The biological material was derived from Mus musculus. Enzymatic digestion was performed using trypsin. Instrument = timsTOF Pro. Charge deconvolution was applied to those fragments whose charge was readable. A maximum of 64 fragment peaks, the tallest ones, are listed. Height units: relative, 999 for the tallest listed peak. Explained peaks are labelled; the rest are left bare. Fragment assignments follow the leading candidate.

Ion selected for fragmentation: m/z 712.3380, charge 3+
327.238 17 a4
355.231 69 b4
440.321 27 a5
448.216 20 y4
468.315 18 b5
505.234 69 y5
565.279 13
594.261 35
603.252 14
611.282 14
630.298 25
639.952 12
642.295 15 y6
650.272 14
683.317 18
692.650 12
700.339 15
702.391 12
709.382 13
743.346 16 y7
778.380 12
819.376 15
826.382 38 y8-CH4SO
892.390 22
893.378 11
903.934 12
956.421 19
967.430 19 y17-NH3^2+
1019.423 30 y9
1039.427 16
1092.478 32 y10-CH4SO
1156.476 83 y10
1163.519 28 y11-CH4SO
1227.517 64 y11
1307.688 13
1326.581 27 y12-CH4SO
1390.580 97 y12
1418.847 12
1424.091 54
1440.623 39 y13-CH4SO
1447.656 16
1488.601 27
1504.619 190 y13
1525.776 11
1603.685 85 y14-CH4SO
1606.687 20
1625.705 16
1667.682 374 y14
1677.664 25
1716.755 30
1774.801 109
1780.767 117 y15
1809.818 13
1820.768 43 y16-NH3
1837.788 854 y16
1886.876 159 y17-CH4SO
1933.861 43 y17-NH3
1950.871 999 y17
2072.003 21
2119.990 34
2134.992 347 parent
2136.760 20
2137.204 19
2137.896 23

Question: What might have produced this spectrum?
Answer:
1) AIIGLYNYAHEM(ox)THGASDR - 99%

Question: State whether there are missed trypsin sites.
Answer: No site was missed.

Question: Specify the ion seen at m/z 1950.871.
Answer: The ion observed at m/z 1950.871 is y17. It represents the last 17 residues (IGLYNYAHEMTHGASDR), charge 1+.

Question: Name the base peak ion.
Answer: The annotation at m/z 1950.871 is y17, which stands for the last 17 residues (IGLYNYAHEMTHGASDR), charge 1+.

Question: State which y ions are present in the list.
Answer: y4, y5, y6, y7, y9, y10, y11, y12, y13, y14, y15, y16 and y17.